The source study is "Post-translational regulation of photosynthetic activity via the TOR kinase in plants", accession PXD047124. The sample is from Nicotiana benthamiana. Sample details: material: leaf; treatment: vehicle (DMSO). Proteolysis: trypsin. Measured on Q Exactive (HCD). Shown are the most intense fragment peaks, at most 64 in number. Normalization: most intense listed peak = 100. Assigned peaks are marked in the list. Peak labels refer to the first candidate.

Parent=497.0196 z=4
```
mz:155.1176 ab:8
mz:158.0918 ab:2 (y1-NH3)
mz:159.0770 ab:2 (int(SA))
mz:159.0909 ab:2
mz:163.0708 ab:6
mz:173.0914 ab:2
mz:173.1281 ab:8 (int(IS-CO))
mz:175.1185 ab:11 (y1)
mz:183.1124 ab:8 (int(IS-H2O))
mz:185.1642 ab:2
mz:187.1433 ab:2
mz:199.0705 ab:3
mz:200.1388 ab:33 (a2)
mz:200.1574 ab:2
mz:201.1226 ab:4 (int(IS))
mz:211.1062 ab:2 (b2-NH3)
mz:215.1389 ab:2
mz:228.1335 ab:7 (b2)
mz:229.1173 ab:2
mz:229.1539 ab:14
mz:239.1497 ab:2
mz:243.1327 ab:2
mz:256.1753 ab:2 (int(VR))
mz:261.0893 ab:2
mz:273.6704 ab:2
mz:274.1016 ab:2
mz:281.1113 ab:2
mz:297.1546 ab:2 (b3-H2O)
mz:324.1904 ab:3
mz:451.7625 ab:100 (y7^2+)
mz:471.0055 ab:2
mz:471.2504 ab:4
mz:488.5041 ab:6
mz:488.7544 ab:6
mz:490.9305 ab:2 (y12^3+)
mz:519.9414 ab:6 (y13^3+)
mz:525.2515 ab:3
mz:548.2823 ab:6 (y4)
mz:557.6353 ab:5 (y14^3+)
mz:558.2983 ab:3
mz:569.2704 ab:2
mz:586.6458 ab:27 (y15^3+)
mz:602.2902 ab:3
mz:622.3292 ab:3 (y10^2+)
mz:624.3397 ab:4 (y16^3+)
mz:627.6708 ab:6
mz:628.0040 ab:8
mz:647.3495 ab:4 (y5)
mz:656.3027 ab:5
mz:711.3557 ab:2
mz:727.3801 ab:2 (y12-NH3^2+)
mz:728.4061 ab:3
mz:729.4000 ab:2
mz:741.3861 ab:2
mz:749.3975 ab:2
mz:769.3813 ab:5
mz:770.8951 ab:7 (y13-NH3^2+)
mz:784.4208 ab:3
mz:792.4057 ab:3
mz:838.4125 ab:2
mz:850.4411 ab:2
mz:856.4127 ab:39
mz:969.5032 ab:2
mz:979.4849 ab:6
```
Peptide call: NISLSARPEDVRVPFER (prob. 99%)
Mods: none | Monoisotopic mass: 1984.0490 Da | Precursor mass error: +0.1 ppm | Matched intensity: 58% | Backbone bonds with an ion: 10 of 16 | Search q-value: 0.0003 | Order taken from the database: A6-R7, P8-D10, V11-R12, P14-E16